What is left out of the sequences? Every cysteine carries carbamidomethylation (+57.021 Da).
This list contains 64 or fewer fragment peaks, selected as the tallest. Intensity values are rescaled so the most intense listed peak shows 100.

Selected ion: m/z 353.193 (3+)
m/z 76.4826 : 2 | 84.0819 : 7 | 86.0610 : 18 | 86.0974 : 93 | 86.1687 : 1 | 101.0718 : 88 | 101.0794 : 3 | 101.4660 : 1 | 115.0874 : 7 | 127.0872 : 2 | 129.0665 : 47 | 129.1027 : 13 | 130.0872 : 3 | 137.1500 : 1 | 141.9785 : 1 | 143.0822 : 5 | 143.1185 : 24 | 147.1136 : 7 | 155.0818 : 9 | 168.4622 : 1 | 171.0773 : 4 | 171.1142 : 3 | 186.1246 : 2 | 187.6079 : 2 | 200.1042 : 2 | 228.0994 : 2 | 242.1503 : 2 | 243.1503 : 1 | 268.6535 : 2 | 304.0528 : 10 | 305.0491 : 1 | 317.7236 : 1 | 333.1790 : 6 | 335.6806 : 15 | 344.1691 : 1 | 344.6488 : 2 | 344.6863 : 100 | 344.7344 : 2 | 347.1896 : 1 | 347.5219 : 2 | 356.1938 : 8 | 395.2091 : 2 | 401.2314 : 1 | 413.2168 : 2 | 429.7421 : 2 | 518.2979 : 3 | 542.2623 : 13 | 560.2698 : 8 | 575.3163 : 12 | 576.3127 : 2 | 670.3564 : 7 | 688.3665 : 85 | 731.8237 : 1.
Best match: GAAGIP[Oxidation]GGKGEK - 90%
Modified residues: oxidation on P6 | Molecular formula: C44H76N14O16 | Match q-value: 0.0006 | Residues the ladder does not order: G1-A2, G8-K9, G10-E11
Fragment ions: imm. K-NH3 = 84.08; imm. L/I = 86.10; a2 = 101.07; AA-CO internal = 115.09; b2 = 129.07; y1-H2O = 129.10; y1-NH3 = 130.09; AA internal = 143.08; GI-CO internal = 143.12; y1 = 147.11; P[Oxidation]G internal = 171.08; GI internal = 171.11; GK internal = 186.12; b3 = 200.10; P[Oxidation]GG internal = 228.10; AGI internal = 242.15; y3 = 333.18; y7-H2O++ = 335.68; y7++ = 344.69; p-H2O+++ = 347.19; p-NH3+++ = 347.52; P[Oxidation]GGK internal = 356.19; y8++ = 401.23; P[Oxidation]GGKG internal = 413.22; y9++ = 429.74; y5 = 518.30; P[Oxidation]GGKGE internal = 542.26; y6 = 575.32; y7-H2O = 670.36; y7 = 688.37

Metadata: The sample was sourced from Mus musculus. Conditions of this sample: strain: C57BL/6J; genotype: wild type; material: peritoneum; site: original labeled patch; treatment: surface matrix labeling with NHS-biotin and distant injury; time: 24 hours post injury; extract: streptavidin pulldown of biotin-labeled matrix. Digestion: trypsin. Instrument used: Q Exactive HF. Fragmentation used: HCD.